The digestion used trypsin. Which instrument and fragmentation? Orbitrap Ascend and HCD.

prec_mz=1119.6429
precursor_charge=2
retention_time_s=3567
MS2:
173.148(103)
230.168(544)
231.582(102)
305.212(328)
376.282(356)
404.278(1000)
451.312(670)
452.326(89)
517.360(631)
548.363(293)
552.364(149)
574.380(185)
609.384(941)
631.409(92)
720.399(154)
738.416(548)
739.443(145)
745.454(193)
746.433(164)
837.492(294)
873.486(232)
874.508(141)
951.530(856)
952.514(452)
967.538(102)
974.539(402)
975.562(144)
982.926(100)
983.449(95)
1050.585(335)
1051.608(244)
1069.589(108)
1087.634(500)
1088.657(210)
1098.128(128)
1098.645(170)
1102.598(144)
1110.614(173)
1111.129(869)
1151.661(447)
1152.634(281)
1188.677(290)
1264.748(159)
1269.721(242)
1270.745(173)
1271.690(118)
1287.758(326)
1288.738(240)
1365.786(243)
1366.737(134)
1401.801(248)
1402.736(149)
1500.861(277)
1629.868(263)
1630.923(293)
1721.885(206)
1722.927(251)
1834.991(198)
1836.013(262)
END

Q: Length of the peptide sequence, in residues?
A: Number of residues: 16.

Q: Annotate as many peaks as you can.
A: 451.312 (y1), 552.364 (y2), 609.384 (y3), 837.492 (y5), 951.530 (y6), 1050.585 (y7), 1151.661 (y8), 1264.748 (y9), 1365.786 (y10), 1834.991 (y15), 404.278 (b1), 517.360 (b2), 574.380 (b3), 631.409 (b4), 745.454 (b5), 974.539 (b7), 1087.634 (b8), 1188.677 (b9), 1287.758 (b10), 1401.801 (b11), 1500.861 (b12), 1629.868 (b13), 738.416 (y11-H2O²⁺), 1269.721 (b10-H2O), 1270.745 (b10-NH3), 376.282 (a1), 1111.129 (p-NH3²⁺), 305.212 (tag ion)

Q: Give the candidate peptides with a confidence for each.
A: [TMTpro]-VLGGNQTLTVNVEGTK[TMTpro]
Reliability: secure

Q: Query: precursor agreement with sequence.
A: The theoretical value, m/z 1119.6511, yields a relative error of -7.3 ppm.

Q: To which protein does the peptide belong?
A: Nucleoporin p54 (NUP54, Q7Z3B4, Homo sapiens), residues 216 to 231.

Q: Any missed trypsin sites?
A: No site was missed.

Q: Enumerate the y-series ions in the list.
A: y1, y2, y3, y5, y6, y7, y8, y9, y10 and y15.